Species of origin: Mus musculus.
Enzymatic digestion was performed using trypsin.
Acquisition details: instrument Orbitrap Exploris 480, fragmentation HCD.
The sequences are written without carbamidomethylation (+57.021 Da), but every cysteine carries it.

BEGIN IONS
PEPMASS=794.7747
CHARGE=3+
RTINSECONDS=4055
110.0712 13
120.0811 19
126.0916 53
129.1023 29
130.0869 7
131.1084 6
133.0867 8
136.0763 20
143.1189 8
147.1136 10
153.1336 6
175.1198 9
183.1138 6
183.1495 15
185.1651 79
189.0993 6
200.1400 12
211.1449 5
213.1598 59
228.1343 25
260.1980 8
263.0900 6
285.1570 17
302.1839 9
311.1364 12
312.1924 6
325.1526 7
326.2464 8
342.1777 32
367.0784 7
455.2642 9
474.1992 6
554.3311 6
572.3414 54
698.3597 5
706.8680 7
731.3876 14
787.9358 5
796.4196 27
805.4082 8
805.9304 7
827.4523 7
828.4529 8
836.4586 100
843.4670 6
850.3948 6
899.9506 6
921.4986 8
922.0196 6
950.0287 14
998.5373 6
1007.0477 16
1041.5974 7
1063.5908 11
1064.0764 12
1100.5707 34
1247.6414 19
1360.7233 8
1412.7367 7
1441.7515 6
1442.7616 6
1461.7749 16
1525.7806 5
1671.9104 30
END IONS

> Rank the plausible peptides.
LVINGK(mal)PITIFQERDPTNIK [99%]

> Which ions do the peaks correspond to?
120.0811 = imm F | 129.1023 = y1-H2O | 130.0869 = y1-NH3 | 147.1136 = y1 | 183.1495 = int(PI-CO) | 185.1651 = a2 | 200.1400 = int(IN-CO) | 211.1449 = int(PI) | 213.1598 = b2 | 228.1343 = int(IN) | 260.1980 = y2 | 285.1570 = int(ING) | 312.1924 = int(PIT) | 326.2464 = b3 | 554.3311 = y5-H2O | 572.3414 = y5 | 731.3876 = y12²⁺ | 787.9358 = y13²⁺ | 827.4523 = y14-H2O²⁺ | 836.4586 = y14²⁺ | 843.4670 = y7 | 1100.5707 = y9 | 1247.6414 = y10 | 1360.7233 = y11 | 1461.7749 = y12 | 1671.9104 = y14

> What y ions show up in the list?
y1, y2, y5, y7, y9, y10, y11, y12, y13 and y14.

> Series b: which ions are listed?
b2 and b3.

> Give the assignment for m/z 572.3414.
Identity of m/z 572.3414: y5 - the last 5 residues (PTNIK), charge 1+.

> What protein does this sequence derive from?
Glyceraldehyde-3-phosphate dehydrogenase (Gapdh, P16858), residues 65 to 84; the same sequence is also encoded elsewhere (other genes: 2).